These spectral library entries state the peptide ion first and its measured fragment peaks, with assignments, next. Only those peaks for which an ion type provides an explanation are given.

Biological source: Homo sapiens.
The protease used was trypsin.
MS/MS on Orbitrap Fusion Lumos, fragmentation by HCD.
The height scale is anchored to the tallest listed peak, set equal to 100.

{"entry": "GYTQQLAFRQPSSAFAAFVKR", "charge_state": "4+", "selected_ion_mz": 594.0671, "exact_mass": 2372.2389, "ms2": [[175.119,6,"y(1)"],[193.097,87,"a(2)"],[221.092,20,"b(2)"],[230.114,23,"int. TQ"],[275.180,6,"y(4)++"],[310.698,9,"y(5)++"],[322.140,14,"b(3)"],[346.217,8,"y(6)++"],[358.173,9,"int. TQQ"],[402.283,9,"y(3)"],[419.751,8,"y(7)++"],[432.189,5,"b(4)-H2O"],[471.256,5,"int. TQQL"],[537.963,10,"y(14)+++"],[538.297,15,"y(14)+++ 13C"],[539.046,11,"y(19)++++"],[539.297,16,"y(19)++++ 13C"],[539.548,15,"y(19)++++ 13C2"],[549.351,19,"y(4)"],[561.643,27,"y(15)+++"],[589.565,63,"precursor-H2O++++"],[589.816,100,"precursor-NH3++++"],[590.066,84,"precursor-NH3++++ 13C"],[590.828,18,"y(11)++"],[599.338,33,"y(16)+++"],[620.388,23,"y(5)"],[642.024,28,"y(17)+++"],[642.358,37,"y(17)+++ 13C"],[684.710,17,"y(18)+++"],[691.425,23,"y(6)"],[718.392,39,"y(19)+++"],[759.379,9,"b(14)-H2O++"],[806.441,11,"y(14)++"],[832.912,5,"b(15)-H2O++"],[838.493,14,"y(7)"],[841.960,26,"y(15)++"],[868.432,4,"b(16)-H2O++"],[898.502,18,"y(16)++"],[909.531,6,"y(8)"],[954.021,5,"y(17)-NH3++"],[962.530,27,"y(17)++"],[996.560,6,"y(9)"],[1180.642,4,"y(11)"]]}
Reliability: secure

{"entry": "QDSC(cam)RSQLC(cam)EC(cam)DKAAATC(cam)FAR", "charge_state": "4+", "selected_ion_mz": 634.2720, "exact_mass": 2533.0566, "ms2": [[393.224,7,"y(3)"],[553.255,12,"y(4)"],[568.230,8,"b(9)++"],[629.770,100,"precursor-H2O++++"],[630.021,74,"precursor-NH3++++"],[654.303,9,"y(5)"],[700.308,14,"y(12)++"],[725.338,8,"y(6)"],[761.280,9,"b(12)-H2O++"],[764.332,18,"y(19)+++"],[780.326,31,"y(13)++"],[802.676,12,"y(20)+++"],[836.867,18,"y(14)++"],[845.322,17,"b(7)-NH3"],[867.413,14,"y(8)"],[958.406,8,"b(8)-NH3"],[1247.484,8,"b(10)-NH3"]]}
Reliability: secure

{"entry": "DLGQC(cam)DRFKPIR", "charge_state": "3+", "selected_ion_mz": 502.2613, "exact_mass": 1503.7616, "ms2": [[175.119,2,"y(1)"],[201.123,56,"a(2)"],[229.119,10,"b(2)"],[385.256,5,"y(3)"],[408.765,3,"y(6)++"],[426.224,8,"y(10)+++"],[463.920,10,"y(11)+++"],[496.259,6,"precursor-H2O+++"],[546.293,9,"y(8)++"],[610.322,8,"y(9)++"],[630.320,10,"y(10)-NH3++"],[638.833,100,"y(10)++"],[695.372,2,"y(11)++"]]}
Reliability: secure

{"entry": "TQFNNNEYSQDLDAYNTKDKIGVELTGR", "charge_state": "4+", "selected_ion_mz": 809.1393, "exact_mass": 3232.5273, "ms2": [[212.102,8,"b(2)-H2O"],[230.114,100,"b(2)"],[244.092,8,"int. NE"],[377.184,22,"b(3)"],[555.636,10,"y(15)+++"],[555.974,14,"y(15)+++ 13C"],[575.315,14,"y(5)"],[715.905,8,"y(13)++"],[731.407,22,"y(7)"],[741.714,27,"y(20)+++"],[751.864,27,"y(26)++++"],[752.117,16,"y(26)++++ 13C"],[796.067,24,"y(21)+++"],[797.435,22,"y(14)++"],[804.888,25,"precursor-NH3++++"],[805.135,44,"precursor-NH3++++ 13C"],[805.383,40,"precursor-NH3++++ 13C2"],[831.327,9,"b(7)-NH3"],[832.954,28,"y(15)++"],[839.083,10,"y(22)+++"],[844.489,9,"y(8)"],[848.353,14,"b(7)"],[877.098,15,"y(23)+++"],[890.466,39,"y(16)++"],[915.107,17,"y(24)+++"],[915.447,31,"y(24)+++ 13C"],[947.012,26,"y(17)++"],[953.125,33,"y(25)+++"],[1002.150,99,"y(26)+++"],[1004.522,42,"y(18)++"],[1068.554,22,"y(19)++"],[1098.448,9,"b(9)"],[1112.068,61,"y(20)++"],[1193.601,36,"y(21)++"]]}
Reliability: secure